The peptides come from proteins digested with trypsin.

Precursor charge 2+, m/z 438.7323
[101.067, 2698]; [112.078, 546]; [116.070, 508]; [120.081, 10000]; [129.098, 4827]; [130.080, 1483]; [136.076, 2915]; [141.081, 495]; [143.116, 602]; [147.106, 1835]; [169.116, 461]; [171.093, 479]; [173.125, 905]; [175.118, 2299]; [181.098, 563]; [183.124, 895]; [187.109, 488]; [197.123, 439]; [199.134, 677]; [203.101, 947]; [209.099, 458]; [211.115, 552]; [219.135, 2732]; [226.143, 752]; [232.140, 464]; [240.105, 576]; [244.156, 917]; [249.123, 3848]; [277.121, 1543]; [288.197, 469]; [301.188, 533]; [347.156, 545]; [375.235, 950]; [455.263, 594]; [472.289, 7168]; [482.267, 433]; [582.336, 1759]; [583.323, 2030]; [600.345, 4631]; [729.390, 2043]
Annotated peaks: {"y1 +R": 175.12, "y3 +SL": 375.24, "y4 +P": 472.29, "y5 +Q": 600.35, "y6 +E": 729.39, "b2 +FE": 277.12, "y4-NH3": 455.26, "y5-H2O": 582.34, "y5-NH3": 583.32, "a2": 249.12, "immonium F": 120.08}
Best candidate: FEQPSLR - confident
Mods: none; Monoisotopic mass: 875.4501 Da; Precursor error: -0.1 ppm; Measured neutral mass: 875.450 Da